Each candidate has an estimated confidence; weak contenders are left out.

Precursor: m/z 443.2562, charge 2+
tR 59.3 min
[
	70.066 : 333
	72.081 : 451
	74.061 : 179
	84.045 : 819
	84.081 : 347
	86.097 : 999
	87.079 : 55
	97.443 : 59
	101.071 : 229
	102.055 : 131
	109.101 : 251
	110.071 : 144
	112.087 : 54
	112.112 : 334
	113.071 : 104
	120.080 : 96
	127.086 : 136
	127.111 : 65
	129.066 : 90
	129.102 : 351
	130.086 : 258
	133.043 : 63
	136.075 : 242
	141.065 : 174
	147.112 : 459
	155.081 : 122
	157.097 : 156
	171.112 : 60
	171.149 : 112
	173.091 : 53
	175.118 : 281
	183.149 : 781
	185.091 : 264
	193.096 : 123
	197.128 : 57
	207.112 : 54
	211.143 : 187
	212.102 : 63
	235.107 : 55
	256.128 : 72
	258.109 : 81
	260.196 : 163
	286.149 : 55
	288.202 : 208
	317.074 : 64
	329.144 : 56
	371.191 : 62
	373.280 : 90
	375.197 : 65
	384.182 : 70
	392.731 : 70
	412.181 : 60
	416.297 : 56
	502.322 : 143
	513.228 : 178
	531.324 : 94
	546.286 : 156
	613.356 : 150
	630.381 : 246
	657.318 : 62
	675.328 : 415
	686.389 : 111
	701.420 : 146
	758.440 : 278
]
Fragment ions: 147.112 is y1 | 260.196 is y2 | 373.280 is y3 | 502.322 is y4 | 630.381 is y5 | 701.420 is y6 | 758.440 is y7 | 185.091 is b2 | 256.128 is b3 | 384.182 is b4 | 513.228 is b5 | 129.102 is y1-H2O | 130.086 is y1-NH3 | 613.356 is y5-NH3 | 157.097 is a2 | 329.144 is AQE internal | 371.191 is QEL internal | 74.061 is immonium T | 84.045 is immonium E-H2O | 84.081 is immonium K-NH3 | 86.097 is immonium L/I | 101.071 is immonium Q | 102.055 is immonium E
Peptide: [+26.0157]-TGAQELLK 85%
Calculated mass: 884.4967 Da
Mass error: +1.3 ppm
Bond coverage: 7 of 7
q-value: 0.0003

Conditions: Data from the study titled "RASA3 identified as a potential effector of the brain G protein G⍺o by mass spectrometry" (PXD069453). Sample origin: Mus musculus. Recorded for this sample: material: whole brain lysate immunoprecipitate; treatment: control IgG IP; extract: gel plug in-gel tryptic digest. Protease: trypsin. Mass spectrometer Q Exactive Plus, fragmentation HCD.